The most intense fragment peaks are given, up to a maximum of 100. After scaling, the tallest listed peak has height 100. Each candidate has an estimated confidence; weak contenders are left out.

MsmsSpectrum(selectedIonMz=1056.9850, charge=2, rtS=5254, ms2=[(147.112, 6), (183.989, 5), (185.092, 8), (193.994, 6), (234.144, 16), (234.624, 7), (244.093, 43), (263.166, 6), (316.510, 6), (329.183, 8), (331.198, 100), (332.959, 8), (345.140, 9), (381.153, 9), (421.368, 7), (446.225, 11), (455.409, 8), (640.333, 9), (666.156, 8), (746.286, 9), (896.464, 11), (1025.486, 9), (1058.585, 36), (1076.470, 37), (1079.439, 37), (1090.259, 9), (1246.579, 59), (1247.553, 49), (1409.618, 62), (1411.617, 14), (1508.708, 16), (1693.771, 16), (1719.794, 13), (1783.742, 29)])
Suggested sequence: GADITM[Oxidation]VYGINHESYDPSK [possible, 50%] / GADLTM[Oxidation]VYGINHESYDPSK [possible, 50%]
Measured neutral mass: 2111.955 Da
Marked peaks for the leading candidate: 147.112: y1 | 185.092: int(PS) | 234.144: y2 | 244.093: b3 | 331.198: y3 | 381.153: int(NHE) | 446.225: y4 | 640.333: b7-64 | 1076.470: y9 | 1246.579: y11 | 1409.618: y12 | 1508.708: y13

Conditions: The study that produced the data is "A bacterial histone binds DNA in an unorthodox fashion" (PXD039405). Sample conditions: organism: Bdellovibrio bacteriovorus; material: cells; extract: whole cell extract; method: Q Exactive, HCD, 120 min gradient. For digestion, trypsin was used. Peptide fragmentation: HCD.